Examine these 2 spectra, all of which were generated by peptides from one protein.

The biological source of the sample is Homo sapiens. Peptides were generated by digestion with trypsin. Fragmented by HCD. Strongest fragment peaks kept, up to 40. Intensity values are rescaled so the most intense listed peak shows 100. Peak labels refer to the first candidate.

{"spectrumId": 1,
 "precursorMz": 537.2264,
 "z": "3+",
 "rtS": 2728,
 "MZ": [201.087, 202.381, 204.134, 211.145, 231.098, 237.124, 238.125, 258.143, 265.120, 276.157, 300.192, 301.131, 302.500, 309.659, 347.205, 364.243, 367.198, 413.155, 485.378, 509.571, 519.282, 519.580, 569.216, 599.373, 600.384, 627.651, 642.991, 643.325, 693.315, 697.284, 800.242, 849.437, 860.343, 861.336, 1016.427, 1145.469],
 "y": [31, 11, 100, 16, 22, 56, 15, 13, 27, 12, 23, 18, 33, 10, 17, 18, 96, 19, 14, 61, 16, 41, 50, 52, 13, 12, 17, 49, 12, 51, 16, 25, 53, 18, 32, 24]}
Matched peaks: 201.09 [b2]; 347.21 [y3]; 569.22 [y4]; 697.28 [y5]; 860.34 [y6]; 1016.43 [y8]; 1145.47 [y9]
Top candidate: AETYEGVYQC[+119.0041]TAR - 90%

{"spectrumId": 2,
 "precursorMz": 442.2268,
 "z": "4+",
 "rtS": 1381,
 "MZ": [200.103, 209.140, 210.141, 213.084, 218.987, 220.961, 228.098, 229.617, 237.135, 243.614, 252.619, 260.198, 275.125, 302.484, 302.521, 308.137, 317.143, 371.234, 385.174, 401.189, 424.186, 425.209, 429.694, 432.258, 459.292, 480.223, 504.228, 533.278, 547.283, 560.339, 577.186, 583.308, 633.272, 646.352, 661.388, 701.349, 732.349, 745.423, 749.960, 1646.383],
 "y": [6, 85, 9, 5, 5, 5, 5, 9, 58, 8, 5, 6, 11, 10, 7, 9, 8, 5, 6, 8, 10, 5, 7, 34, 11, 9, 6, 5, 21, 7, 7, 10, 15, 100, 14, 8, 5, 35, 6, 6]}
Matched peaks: 243.61 [b4-H2O²⁺]; 252.62 [b4²⁺]; 260.20 [y2]; 275.13 [b2]; 308.14 [b5-H2O²⁺]; 317.14 [b5²⁺]; 371.23 [y3-NH3]; 385.17 [b3-H2O]; 401.19 [b7-H2O²⁺]; 429.69 [b8-H2O²⁺]; 459.29 [y4]; 480.22 [b9-H2O²⁺]; 504.23 [b4]; 560.34 [y5]; 633.27 [b5]; 661.39 [y6]; 732.35 [b6]
Top candidate: HHQTEVSGTQTTAQLK - 99%

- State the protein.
  Neuronal cell adhesion molecule (NRCAM, Q92823).

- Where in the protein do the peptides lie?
  AETYEGVYQCTAR (114-126), HHQTEVSGTQTTAQLK (695-710).

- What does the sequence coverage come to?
  In residues: 29 of 1304, or 2%.